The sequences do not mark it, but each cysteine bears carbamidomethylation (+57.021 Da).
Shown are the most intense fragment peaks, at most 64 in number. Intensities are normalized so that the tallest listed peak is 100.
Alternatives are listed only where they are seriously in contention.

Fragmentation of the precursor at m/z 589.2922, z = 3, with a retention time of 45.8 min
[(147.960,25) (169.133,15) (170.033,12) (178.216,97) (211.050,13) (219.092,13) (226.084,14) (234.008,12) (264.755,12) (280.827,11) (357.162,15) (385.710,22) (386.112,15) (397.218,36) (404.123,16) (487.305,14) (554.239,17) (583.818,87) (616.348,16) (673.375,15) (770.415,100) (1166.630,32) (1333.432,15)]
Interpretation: ENCPVPGK[GG]PGEAVAAR (0.90)
Monoisotopic mass: 1764.8577 Da
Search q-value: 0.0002
Protein: Thymidine kinase, cytosolic (TK1, P04183)
Location: 204-219
Neutral mass: 1764.855 Da
Order not fixed by the main ion series: E1-C3, P4-V5, P6-K8, A12-R16
Fragment annotation: [(226.084, "b2-H2O"), (357.162, "internal-CPV"), (385.710, "y8(2+)"), (386.112, "b3-H2O"), (397.218, "internal-PGK[GG]"), (404.123, "b3"), (487.305, "y5"), (583.818, "y11(2+)"), (616.348, "y6"), (673.375, "y7"), (770.415, "y8"), (1166.630, "y11")]

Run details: Origin (species): Homo sapiens. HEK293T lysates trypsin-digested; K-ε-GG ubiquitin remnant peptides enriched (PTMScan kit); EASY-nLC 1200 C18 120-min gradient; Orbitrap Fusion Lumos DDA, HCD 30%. Sample conditions: strain: HEK293T; material: cells; genotype: mysterin RING finger and RZ finger mutant (H4014N/H4509A) overexpression; extract: K-ε-GG ubiquitin remnant peptide enrichment. Digested with trypsin. Instrument = Orbitrap Fusion Lumos; fragmentation = HCD.